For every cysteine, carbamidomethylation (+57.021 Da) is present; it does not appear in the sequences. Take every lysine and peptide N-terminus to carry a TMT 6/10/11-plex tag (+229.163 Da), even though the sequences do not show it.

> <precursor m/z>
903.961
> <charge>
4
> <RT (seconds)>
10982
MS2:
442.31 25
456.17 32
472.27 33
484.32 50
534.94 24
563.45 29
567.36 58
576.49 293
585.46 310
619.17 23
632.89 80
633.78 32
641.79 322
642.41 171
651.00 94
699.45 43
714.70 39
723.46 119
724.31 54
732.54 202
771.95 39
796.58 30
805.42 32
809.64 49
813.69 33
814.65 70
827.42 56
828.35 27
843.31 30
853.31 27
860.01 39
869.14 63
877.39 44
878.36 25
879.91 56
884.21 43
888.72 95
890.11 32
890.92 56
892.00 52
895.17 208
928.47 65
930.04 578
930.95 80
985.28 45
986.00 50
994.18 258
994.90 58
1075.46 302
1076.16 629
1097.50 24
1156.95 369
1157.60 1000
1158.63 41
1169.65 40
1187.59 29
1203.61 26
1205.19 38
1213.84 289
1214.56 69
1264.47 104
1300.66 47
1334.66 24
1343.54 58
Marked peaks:
930.04	y17^2+
994.18	y18^2+ +Q
1075.46	y19^2+ +Y
1156.95	y20^2+ +Y
1213.84	y21^2+ +L
1264.47	y22^2+ +T
472.27	b2 +IE
585.46	b3 +I
699.45	b4 +N
827.42	b5 +Q
928.47	b6 +T
1187.59	b9 +GTT
1300.66	b10 +L
651.00	b10^2+
1097.50	y9-NH3
567.36	b3-H2O
828.35	b5 isotope
Suggested sequence: IEINQTGTTLYYQPGLLYGGSVEHDCSVLR
Conf.: fairly confident
PTMs: only the fixed ones
Intensity explained: 36%
Bonds covered: 11 of 29
Protein: RNA 3'-terminal phosphate cyclase-like protein (RCL1, Q9Y2P8)
Organism: Homo sapiens

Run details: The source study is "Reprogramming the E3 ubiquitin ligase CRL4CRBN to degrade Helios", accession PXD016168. Sample organism: Homo sapiens. Sample conditions: run type: fraction series; strain: Jurkat; material: cells; health: T-cell acute lymphoblastic leukemia cell line; time: 4 hours; tmt channels: vehicle (DMSO) x3, ALV1 1 µM, ALV2 1 µM; fraction: 5. The proteins had been digested by trypsin. Acquired on Orbitrap Fusion Lumos with CID. Fragment masses are of low resolution, good to about 0.5 m/z.